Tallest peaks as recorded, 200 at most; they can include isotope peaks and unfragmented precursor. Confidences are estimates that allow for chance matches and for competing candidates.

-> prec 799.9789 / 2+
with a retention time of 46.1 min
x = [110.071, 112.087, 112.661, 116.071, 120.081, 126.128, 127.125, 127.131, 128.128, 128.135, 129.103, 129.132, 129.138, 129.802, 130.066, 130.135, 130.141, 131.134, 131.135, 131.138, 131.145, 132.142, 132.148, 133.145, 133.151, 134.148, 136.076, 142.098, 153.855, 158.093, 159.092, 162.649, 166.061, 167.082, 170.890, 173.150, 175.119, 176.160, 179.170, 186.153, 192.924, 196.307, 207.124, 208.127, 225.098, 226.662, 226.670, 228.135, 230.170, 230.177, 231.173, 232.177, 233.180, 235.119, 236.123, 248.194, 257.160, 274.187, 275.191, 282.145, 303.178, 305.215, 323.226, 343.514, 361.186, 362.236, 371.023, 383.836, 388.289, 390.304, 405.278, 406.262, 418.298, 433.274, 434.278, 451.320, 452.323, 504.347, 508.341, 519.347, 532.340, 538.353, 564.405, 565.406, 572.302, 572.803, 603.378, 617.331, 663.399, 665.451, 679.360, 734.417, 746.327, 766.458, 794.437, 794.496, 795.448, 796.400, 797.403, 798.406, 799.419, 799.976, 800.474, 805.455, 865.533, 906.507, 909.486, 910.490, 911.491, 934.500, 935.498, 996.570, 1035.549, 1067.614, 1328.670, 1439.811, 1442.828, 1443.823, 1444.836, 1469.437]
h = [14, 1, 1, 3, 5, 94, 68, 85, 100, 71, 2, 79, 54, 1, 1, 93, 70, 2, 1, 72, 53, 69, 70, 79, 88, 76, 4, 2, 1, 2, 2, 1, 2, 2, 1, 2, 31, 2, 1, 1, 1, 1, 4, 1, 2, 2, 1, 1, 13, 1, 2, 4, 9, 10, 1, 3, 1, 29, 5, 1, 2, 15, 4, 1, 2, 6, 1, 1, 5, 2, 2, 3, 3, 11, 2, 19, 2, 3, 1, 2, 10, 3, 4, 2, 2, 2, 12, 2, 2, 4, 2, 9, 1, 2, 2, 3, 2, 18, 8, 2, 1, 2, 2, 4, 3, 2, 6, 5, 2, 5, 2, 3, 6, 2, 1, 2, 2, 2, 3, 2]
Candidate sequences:
1. (tmtpro)-GAVAMAETLK(tmtpro) | 99%
Formula: C58[13C]14H125N13[15N]4O20S | Monoisotopic mass: 1597.9359 Da | Explained intensity: 83% | Bond coverage: 9 of 9 | From protein: Ran GTPase-activating protein 1 (RANGAP1, P46060) | Location: 252-261 | Precursor neutral mass: 1597.943 Da
Fragment assignments:
126.128 reporter ion
127.125 reporter ion
127.131 reporter ion
128.128 reporter ion
128.135 reporter ion
129.132 reporter ion
129.138 reporter ion
130.135 reporter ion
130.141 reporter ion
131.134 reporter ion
131.135 reporter ion
131.138 reporter ion
131.145 reporter ion
132.142 reporter ion
132.148 reporter ion
133.145 reporter ion
133.151 reporter ion
134.148 reporter ion
305.215 whole tag
362.236 b(1)
405.278 a(2)
433.274 b(2)
434.278 b(2) 13C
451.320 y(1)
452.323 y(1) 13C
504.347 a(3)
532.340 b(3)
564.405 y(2)
565.406 y(2) 13C
603.378 b(4)
665.451 y(3)
734.417 b(5)
794.496 y(4)
799.976 parent++
800.474 parent++ 13C
805.455 b(6)
865.533 y(5)
906.507 a(7)
934.500 b(7)
935.498 b(7) 13C
996.570 y(6)
1035.549 b(8)
1067.614 y(7)

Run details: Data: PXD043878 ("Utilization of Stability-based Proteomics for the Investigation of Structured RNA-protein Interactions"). Taxonomy: Homo sapiens. Conditions of this sample: strain: LNCaP; material: nuclear lysate. The peptides come from proteins digested with trypsin. Instrument used: Orbitrap Exploris 480. Fragmentation used: HCD.